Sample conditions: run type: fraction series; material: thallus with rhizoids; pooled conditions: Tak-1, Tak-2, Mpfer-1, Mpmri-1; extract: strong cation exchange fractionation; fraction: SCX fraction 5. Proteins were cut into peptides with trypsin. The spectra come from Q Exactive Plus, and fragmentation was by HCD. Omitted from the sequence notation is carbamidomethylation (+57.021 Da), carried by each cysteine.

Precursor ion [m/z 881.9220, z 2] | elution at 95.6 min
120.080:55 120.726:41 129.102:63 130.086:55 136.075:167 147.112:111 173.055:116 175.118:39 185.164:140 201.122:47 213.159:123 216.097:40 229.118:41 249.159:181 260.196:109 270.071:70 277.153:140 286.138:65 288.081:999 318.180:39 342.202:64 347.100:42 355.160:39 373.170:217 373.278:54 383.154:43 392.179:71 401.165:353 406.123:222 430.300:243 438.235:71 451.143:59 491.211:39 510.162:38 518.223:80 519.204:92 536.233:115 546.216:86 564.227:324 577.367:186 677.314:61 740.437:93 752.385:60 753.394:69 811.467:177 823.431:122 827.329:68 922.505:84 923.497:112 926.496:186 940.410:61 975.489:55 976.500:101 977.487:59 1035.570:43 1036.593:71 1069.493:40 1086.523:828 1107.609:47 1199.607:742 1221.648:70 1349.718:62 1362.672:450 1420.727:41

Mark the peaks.
ion	m/z
imm. F	120.080
y1-H2O	129.102
y1-NH3	130.086
imm. Y	136.075
y1	147.112
b2	173.055
int. DL-CO	201.122
int. DL	229.118
int. LY-CO	249.159
y2	260.196
b3-H2O	270.071
int. LY	277.153
int. GDL	286.138
b3	288.081
int. FGL	318.180
int. CDA	347.100
a4	373.170
y3	373.278
b4-H2O	383.154
int. DLY	392.179
b4	401.165
y4	430.300
int. CDAY	510.162
a5	536.233
b5-H2O	546.216
b5	564.227
y5	577.367
b6	677.314
y6	740.437
y7	811.467
y8	926.496
y9-NH3	1069.493
y9	1086.523
y10	1199.607
y11	1362.672

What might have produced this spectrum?
- DGDLYICDAYFGLLK | near certain
Probable second peptide in the scan: VIEAGANALVAGSAVYGAK, 2+, precursor 880.98. Ions: b2 213.159, b3 342.202, y4 438.235, y8 752.385, y9 823.431